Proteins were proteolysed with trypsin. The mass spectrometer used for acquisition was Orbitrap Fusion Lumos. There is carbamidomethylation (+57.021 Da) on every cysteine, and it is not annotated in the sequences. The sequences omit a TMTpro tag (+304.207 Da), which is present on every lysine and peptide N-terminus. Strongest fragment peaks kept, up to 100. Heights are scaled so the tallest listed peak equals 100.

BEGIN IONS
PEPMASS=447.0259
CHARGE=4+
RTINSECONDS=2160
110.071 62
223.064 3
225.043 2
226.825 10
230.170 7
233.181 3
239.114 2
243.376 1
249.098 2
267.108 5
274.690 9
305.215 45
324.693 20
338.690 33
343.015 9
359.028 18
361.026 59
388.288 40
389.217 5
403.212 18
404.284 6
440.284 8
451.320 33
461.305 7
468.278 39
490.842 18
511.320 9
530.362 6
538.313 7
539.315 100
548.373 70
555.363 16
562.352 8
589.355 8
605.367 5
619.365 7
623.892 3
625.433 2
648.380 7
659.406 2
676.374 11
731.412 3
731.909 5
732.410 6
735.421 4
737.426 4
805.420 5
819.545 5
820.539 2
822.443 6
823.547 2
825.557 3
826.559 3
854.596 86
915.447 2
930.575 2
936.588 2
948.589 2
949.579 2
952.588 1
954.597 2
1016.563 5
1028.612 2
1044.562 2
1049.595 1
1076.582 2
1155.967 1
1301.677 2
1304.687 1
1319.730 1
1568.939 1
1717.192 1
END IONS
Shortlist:
#1 YAHEKPK | 99%
Mods: only the fixed ones | Molecular formula: C64[13C]21H136N14[15N]6O20 | Monoisotopic mass: 1784.0766 Da | Intensity explained: 58%
Assignments:
451.320  y1
548.373  y2
274.690  y2(2+)
490.842  y3(2+)
555.363  y4(2+)
623.892  y5(2+)
659.406  y6(2+)
468.278  b1
539.315  b2
676.374  b3
338.690  b3(2+)
805.420  b4
403.212  b4(2+)
619.365  b5(2+)
530.362  y2-H2O
440.284  a1
511.320  a2
648.380  a3
239.114  int(HE-CO)
249.098  int(HE-H2O)
267.108  int(HE)
562.352  int(EK)
110.071  immonium H
305.215  cleaved tag